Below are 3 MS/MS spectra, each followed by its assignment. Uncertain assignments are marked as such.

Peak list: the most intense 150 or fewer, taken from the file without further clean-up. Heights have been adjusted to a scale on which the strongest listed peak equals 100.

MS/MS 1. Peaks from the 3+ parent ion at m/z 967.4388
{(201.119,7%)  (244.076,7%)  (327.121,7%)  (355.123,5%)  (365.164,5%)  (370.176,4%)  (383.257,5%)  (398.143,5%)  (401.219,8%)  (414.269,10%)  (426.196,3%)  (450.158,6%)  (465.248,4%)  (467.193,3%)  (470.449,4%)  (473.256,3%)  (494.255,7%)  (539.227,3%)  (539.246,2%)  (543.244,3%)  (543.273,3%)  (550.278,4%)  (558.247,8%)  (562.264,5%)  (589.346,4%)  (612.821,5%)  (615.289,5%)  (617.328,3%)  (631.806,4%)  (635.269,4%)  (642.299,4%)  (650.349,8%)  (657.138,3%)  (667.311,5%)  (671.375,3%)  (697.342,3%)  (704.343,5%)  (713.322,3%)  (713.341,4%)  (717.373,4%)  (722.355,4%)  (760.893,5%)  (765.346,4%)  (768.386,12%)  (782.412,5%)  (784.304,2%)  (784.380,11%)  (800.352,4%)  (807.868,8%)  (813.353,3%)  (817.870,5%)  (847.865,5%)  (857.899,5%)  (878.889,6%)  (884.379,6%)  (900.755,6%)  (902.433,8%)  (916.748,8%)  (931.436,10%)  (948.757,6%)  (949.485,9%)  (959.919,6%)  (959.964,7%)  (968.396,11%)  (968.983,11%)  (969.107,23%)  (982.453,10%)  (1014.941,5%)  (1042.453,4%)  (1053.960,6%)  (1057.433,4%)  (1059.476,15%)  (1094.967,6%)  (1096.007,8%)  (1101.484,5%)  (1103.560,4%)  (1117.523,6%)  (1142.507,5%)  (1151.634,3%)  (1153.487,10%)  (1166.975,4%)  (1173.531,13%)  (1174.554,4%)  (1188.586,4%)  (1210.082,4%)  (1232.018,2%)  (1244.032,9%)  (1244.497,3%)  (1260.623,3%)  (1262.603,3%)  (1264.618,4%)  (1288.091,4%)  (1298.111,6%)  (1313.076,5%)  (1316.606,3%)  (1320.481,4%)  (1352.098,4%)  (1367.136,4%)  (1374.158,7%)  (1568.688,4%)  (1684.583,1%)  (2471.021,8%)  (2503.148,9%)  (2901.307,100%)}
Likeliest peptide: GPN[+0.9840]GASAGVAAQHSQC[+57.0215]FAAWYGHC[+57.0215]PGLK
How sure: 70%
Other contenders: GPNGASAGVAAQ[+0.9840]HSQC[+57.0215]FAAWYGHC[+57.0215]PGLK (confidence 5%)
Ions assigned (top candidate): 1059.476 -> y18^2 | 768.386 -> y7 | 414.269 -> y4 | 931.436 -> y8 | 982.453 -> b12 | 2503.148 -> y23 | 1244.032 -> b24^2 | 959.919 -> y16^2 | 1117.523 -> y9 | 1101.484 -> b13-18 | 847.865 -> y14^2 | 1014.941 -> y17-18^2 | 765.346 -> b10-18 | 1316.606 -> b15-18 | 467.193 -> b6-18

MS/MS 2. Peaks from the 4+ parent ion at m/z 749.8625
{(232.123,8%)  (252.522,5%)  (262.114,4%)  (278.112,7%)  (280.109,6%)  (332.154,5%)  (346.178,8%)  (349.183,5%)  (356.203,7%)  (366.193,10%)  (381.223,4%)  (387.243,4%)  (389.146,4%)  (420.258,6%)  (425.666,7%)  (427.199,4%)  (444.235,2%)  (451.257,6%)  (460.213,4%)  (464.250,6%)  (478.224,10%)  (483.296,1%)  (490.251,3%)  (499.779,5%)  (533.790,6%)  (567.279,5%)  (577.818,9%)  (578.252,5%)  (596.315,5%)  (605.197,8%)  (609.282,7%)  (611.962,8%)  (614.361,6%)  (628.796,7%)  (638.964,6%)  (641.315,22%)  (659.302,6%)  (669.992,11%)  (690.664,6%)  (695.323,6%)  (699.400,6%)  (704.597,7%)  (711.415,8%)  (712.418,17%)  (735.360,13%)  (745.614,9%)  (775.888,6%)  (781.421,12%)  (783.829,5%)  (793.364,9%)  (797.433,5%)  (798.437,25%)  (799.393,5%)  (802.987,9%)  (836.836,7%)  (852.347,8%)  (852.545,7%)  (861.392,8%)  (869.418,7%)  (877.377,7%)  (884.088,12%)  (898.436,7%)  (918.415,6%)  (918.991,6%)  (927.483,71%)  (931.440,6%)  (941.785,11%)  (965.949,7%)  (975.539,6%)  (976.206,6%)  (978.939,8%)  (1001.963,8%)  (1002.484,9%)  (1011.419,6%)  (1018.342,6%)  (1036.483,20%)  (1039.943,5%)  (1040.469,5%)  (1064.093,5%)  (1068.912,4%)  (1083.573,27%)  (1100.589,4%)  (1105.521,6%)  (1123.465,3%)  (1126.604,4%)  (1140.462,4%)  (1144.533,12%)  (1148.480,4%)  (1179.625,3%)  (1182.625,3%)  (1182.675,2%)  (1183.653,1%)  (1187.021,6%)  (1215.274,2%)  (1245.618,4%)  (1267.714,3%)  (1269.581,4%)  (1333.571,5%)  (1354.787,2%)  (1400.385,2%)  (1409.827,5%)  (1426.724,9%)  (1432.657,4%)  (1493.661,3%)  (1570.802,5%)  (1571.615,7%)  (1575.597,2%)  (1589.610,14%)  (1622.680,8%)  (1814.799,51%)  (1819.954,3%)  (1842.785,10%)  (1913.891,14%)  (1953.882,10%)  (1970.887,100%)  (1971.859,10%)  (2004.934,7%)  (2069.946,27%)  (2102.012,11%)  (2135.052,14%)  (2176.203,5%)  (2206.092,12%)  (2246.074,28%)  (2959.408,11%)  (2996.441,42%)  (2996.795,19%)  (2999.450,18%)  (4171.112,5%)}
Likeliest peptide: LGRPSLSSEVGVIIC[+57.0215]DISNPASLDEMAK with a calcium ion in place of two protons (+37.947 Da); the site is not settled
How sure: 40%
Ions assigned: 1970.887 -> y18 | 927.483 -> b9 | 1814.799 -> y16 | 2996.441 -> p | 1083.573 -> b11 | 2069.946 -> y19 | 798.437 -> b8 | 1913.891 -> y17 | 781.421 -> b8-17 | 478.224 -> y4 | 1953.882 -> y18-17 | 745.614 -> p-17^4 | 711.415 -> b7 | 1571.615 -> y14-17 | 356.203 -> b7^2 | 464.250 -> b9^2 | 533.790 -> b11-17^2 | 1187.021 -> y22^2 | 349.183 -> y3 | 460.213 -> y4-18 | 389.146 -> internal IC[+57.0215]D | 1182.625 -> b12

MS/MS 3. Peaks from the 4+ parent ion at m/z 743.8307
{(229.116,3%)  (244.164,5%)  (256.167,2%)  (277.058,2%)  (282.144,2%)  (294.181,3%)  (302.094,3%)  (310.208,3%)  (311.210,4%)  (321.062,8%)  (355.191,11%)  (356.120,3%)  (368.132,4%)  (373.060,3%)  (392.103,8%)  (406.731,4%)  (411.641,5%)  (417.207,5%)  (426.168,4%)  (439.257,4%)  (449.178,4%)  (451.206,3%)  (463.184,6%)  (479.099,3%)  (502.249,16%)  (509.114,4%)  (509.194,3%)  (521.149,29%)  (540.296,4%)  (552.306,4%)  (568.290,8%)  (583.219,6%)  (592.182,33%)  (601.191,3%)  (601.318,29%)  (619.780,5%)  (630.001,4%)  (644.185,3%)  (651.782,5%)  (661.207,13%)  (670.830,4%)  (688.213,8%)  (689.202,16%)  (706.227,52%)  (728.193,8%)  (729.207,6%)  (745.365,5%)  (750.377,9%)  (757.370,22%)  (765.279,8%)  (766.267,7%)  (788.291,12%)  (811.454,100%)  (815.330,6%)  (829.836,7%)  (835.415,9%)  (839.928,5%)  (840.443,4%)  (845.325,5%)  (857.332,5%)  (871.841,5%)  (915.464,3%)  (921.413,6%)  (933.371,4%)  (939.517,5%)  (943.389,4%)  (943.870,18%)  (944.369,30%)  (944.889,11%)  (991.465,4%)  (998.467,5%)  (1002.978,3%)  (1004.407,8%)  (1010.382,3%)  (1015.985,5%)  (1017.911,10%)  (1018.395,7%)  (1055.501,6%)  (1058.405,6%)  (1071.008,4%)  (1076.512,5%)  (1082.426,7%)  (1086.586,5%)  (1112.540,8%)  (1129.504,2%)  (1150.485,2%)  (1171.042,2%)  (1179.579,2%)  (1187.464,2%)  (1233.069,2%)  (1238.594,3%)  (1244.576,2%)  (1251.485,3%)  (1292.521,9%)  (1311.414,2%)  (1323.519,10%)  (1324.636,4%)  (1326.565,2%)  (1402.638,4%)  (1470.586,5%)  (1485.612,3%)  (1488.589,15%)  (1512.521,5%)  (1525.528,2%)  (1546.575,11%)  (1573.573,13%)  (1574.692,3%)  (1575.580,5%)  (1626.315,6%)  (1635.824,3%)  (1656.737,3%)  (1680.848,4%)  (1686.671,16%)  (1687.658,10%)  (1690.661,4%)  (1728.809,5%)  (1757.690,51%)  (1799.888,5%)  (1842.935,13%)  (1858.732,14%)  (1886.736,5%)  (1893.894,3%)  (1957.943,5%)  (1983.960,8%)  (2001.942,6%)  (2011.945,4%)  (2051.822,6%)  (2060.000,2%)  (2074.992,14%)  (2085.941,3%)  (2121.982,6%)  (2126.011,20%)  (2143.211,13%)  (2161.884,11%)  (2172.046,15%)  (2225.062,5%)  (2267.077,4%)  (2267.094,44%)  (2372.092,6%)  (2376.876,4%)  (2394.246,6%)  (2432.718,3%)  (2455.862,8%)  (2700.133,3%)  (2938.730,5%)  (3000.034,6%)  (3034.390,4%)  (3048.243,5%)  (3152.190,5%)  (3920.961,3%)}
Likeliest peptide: not identified

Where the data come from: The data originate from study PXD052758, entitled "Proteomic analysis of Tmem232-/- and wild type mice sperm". Taxon: Mus musculus. The peptides come from proteins digested with trypsin. Instrument | timsTOF Pro. Fragment peaks have been charge-reduced to 1+ wherever their charge could be determined.